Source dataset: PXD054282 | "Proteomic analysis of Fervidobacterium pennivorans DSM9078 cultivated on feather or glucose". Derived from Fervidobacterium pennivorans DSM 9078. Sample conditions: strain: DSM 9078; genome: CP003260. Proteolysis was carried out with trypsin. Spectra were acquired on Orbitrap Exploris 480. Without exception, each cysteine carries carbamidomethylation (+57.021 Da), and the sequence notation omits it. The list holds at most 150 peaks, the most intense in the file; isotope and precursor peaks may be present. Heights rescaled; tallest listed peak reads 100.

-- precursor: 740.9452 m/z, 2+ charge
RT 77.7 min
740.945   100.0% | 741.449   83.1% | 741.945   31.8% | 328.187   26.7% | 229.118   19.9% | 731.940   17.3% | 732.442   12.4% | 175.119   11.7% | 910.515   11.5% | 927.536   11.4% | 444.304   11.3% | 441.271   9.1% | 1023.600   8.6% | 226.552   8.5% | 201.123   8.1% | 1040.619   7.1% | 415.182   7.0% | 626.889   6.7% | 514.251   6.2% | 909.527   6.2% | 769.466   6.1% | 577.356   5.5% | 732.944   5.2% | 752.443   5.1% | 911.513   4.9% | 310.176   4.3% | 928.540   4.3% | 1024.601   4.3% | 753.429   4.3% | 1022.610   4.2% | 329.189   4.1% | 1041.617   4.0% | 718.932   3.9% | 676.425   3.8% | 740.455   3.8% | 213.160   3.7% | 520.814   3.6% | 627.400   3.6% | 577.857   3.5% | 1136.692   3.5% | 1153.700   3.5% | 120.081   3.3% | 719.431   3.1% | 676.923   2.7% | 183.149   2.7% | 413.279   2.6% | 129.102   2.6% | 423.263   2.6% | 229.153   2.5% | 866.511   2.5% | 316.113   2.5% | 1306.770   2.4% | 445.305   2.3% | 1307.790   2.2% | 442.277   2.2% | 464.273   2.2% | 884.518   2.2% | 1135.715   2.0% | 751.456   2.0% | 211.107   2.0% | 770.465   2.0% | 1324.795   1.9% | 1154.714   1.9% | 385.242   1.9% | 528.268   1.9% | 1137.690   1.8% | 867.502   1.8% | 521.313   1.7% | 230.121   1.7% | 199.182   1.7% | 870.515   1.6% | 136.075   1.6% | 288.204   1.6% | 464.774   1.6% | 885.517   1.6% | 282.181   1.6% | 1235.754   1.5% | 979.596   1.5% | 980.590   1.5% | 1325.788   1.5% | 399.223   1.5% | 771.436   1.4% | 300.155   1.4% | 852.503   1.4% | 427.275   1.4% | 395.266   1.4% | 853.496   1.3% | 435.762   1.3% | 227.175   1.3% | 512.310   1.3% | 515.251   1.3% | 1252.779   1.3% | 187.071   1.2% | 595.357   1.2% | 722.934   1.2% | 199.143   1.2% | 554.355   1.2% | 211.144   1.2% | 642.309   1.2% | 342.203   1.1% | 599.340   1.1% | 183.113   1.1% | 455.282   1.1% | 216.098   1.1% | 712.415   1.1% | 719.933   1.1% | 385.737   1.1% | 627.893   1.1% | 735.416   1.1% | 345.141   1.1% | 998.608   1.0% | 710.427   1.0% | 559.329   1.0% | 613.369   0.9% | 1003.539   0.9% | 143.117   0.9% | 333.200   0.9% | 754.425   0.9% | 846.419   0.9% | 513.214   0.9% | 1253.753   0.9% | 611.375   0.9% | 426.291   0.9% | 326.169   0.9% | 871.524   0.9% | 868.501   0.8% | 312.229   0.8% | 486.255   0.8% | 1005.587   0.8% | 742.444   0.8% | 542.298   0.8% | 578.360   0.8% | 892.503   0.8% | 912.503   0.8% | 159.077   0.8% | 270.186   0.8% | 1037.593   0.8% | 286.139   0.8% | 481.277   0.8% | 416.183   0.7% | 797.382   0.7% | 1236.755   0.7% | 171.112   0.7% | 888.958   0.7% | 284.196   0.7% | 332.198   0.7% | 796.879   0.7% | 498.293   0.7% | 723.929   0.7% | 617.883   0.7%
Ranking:
1. EVVIIGTPIDLRR (prob. 98%)
Mods: none
Theoretical neutral mass: 1479.8773 Da
Mass error: -1.0 ppm
Species: Fervidobacterium pennivorans
Neutral mass: 1479.876 Da
Order not shown by the fragments: P8-I9, L11-R12
Peak identities: y1 = 175.119, y3 = 444.304, y4 = 559.329, y6 = 769.466, y6²⁺ = 385.242, y7 = 870.515, y7²⁺ = 435.762, y8 = 927.536, y8²⁺ = 464.273, y9 = 1040.619, y9²⁺ = 520.814, y10 = 1153.700, y10²⁺ = 577.356, y11 = 1252.779, y11²⁺ = 626.889, y12²⁺ = 676.425, b2 = 229.118, b3 = 328.187, b4 = 441.271, b5 = 554.355, b6 = 611.375, b10 = 1037.593, b12 = 1306.770, y3-H2O = 426.291, y3-NH3 = 427.275, y6-H2O = 751.456, y6-NH3 = 752.443, y7-H2O = 852.503, y7-NH3 = 853.496, y8-H2O = 909.527, y8-NH3 = 910.515, y9-H2O = 1022.610, y9-NH3 = 1023.600, y11-NH3 = 1235.754, y11-H2O²⁺ = 617.883, b2-H2O = 211.107, b3-H2O = 310.176, b4-H2O = 423.263, a2 = 201.123, prec-H2O²⁺ = 731.940, prec²⁺ = 740.945, internal IG-CO = 143.117, internal GT = 159.077, internal IG = 171.112, internal PI-CO = 183.149, internal VV = 199.143, internal II-CO = 199.182, internal PI = 211.144, internal VI = 213.160, internal II = 227.175, internal IIG = 284.196, internal VVI = 312.229, internal PID = 326.169, internal IDL = 342.203, internal PIDLR = 595.357, b2 iso1 = 230.121, b3 iso1 = 329.189, b4 iso1 = 442.277, y3 iso1 = 445.305, y8²⁺ iso1 = 464.774, y9²⁺ iso1 = 521.313, y10²⁺ iso1 = 577.857, y10²⁺ iso2 = 578.360, y12²⁺ iso1 = 676.923, prec-H2O²⁺ iso1 = 732.442, prec-H2O²⁺ iso2 = 732.944, prec²⁺ iso1 = 741.449, prec²⁺ iso2 = 741.945, prec²⁺ iso3 = 742.444, y6 iso1 = 770.465, y7 iso1 = 871.524, y8-NH3 iso1 = 911.513, y8 iso1 = 928.540, y9-NH3 iso1 = 1024.601, y9 iso1 = 1041.617, y11-NH3 iso1 = 1236.755